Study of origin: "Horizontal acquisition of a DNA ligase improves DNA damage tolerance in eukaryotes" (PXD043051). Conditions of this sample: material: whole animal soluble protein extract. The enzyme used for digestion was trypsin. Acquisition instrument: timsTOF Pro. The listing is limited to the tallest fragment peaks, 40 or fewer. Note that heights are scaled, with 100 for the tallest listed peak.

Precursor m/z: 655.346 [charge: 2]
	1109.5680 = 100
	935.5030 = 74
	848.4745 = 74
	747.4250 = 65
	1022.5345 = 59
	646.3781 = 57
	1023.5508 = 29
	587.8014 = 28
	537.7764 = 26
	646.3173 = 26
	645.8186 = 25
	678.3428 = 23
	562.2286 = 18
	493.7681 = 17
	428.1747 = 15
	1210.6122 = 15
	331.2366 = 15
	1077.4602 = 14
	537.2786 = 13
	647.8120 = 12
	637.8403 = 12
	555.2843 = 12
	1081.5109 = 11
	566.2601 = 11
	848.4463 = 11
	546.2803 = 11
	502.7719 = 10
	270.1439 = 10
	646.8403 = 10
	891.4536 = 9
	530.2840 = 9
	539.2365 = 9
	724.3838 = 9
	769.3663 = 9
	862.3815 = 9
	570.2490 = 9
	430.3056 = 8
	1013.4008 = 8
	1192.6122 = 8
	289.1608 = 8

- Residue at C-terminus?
  Lysine, i.e. K.

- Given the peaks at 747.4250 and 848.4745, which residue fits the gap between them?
  The spacing of 101.0495 matches threonine (T), whose residue mass is 101.0477.

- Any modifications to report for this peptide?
  Modifications to report: none.

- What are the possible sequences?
  1. VTSSSTTSEVIAK (prob. 99%)

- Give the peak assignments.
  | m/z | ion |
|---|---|
| 1109.57 | y11 |
| 935.50 | y9 |
| 848.47 | y8 |
| 747.43 | y7 |
| 1022.53 | y10 |
| 646.38 | y6 |
| 1210.61 | y12 |
| 331.24 | y3 |
| 555.28 | y11(2+) |
| 546.28 | y11-18(2+) |
| 502.77 | y10-18(2+) |
| 270.14 | b3-18 |
| 646.84 | precursor-17(2+) |
| 862.38 | b9-18 |
| 430.31 | y4 |
| 1192.61 | y12-18 |

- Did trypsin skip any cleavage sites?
  No missed cleavages.

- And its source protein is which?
  Diacylglycerol kinase (JYZ213_LOCUS25764, A0A818WBG2, Adineta steineri), residues 601 to 613; the same sequence is also encoded elsewhere (other genes: 4).

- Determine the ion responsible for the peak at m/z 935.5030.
  The ion y9 gives the peak at m/z 935.5030; it corresponds to the last 9 residues (STTSEVIAK), charge 1+.

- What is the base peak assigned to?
  The m/z 1109.5680 peak is y11, meaning the last 11 residues (SSSTTSEVIAK), charge 1+.